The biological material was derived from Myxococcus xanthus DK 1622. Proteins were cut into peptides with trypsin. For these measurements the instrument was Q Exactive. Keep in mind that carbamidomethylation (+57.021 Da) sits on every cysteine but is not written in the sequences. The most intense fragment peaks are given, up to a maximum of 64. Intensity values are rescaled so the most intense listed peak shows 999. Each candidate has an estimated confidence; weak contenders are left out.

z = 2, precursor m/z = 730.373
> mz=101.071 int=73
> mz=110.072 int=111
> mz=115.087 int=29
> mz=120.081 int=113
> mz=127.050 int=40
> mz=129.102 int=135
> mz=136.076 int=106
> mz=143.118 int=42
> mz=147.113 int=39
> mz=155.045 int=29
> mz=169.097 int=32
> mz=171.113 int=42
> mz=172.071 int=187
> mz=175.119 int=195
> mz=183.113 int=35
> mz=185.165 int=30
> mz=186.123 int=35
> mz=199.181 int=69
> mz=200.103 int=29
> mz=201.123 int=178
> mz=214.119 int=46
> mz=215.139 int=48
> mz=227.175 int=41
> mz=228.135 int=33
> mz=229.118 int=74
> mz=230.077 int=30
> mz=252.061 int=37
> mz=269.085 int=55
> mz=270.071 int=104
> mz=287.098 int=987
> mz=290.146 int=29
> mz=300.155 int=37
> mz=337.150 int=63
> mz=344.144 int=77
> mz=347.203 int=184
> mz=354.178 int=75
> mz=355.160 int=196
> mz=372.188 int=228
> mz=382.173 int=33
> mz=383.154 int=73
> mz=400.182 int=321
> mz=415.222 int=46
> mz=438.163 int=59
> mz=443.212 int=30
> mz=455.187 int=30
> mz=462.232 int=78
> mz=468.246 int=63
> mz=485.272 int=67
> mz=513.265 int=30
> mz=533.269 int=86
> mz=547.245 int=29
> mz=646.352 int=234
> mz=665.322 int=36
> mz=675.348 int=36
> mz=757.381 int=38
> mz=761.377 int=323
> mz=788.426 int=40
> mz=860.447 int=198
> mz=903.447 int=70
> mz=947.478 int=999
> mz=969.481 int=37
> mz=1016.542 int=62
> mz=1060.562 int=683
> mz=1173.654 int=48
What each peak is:
  155.045 b2-NH3
  172.071 b2
  175.119 y1
  183.113 internal-IS-H2O
  199.181 internal-II-CO
  201.123 internal-IS
  227.175 internal-II
  229.118 internal-DI
  230.077 internal-ND
  269.085 b3-H2O
  270.071 b3-NH3
  287.098 b3
  300.155 internal-DLA
  347.203 y3
  372.188 y7-H2O++
  382.173 b4-H2O
  383.154 b4-NH3
  400.182 b4
  415.222 internal-ISVD
  462.232 y4
  485.272 a5
  513.265 b5
  533.269 y5
  646.352 y6
  761.377 y7
  860.447 y8
  947.478 y9
  1060.562 y10
  1173.654 y11
Assignment: GNDIISVDLADATR, probability 99%
PTMs: none; Chemical formula: C60H102N18O24; Protein match: ATP-dependent 6-phosphofructokinase (pfkA, Q1CYM6); Organism: Myxococcus xanthus; Precursor neutral mass: 1458.731 Da; Order not shown by the fragments: G1-N2, A12-T13